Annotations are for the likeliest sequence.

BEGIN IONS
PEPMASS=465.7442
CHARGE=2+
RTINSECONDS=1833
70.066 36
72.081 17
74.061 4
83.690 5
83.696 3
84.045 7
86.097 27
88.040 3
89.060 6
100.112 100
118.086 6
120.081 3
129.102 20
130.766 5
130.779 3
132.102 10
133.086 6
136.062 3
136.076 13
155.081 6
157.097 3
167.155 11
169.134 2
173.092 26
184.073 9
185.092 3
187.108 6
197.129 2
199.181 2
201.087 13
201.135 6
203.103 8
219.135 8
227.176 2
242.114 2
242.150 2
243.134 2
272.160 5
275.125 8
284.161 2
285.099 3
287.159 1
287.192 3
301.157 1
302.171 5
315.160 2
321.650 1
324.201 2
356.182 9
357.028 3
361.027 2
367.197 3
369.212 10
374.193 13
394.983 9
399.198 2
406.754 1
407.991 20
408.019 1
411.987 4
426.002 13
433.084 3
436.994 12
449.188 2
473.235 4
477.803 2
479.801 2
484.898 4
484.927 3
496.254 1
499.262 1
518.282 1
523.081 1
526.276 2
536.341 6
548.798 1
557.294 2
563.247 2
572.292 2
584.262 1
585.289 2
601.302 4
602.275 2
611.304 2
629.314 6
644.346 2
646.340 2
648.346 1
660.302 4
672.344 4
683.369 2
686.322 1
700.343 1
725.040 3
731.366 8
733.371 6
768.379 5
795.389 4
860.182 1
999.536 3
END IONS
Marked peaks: y1 118.086, y3 302.171, y6 557.294, b2 275.125, b3 374.193, b5 572.292, b6 629.314, b6++ 315.160, y2-H2O 187.108, y3-H2O 284.161, b3-H2O 356.182, b6-H2O 611.304, b8-H2O 795.389, immonium P 70.066, immonium V 72.081, immonium T 74.061
Likeliest peptide: HHVPTGPSV (confident, 99%)
Elemental formula: C41H63N13O12 | Calculated mass: 929.4719 Da | Precursor error: +2.1 ppm | Matched intensity: 19% | Bonds covered: 5 of 8 | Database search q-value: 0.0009 | From protein: Cell migration-inducing and hyaluronan-binding protein (CEMIP, Q8WUJ3) | Position in protein: 700-708

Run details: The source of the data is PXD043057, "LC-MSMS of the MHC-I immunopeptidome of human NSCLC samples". Sample: Homo sapiens. Frozen tumor tissue homogenized in CHAPS lysis buffer; MHC I complexes immunoprecipitated with W6/32 antibody beads, acid-eluted, peptides desalted on C18 stage tips; label-free nanoLC-MS/MS (C18, positive mode) on Q Exactive HF or Orbitrap Exploris 480. The sample: material: lung tumor tissue; clinical group: non-small cell lung carcinoma; extract: MHC class I immunoprecipitation (W6/32), eluted peptides. Take into account that no protease digestion was applied to these peptides.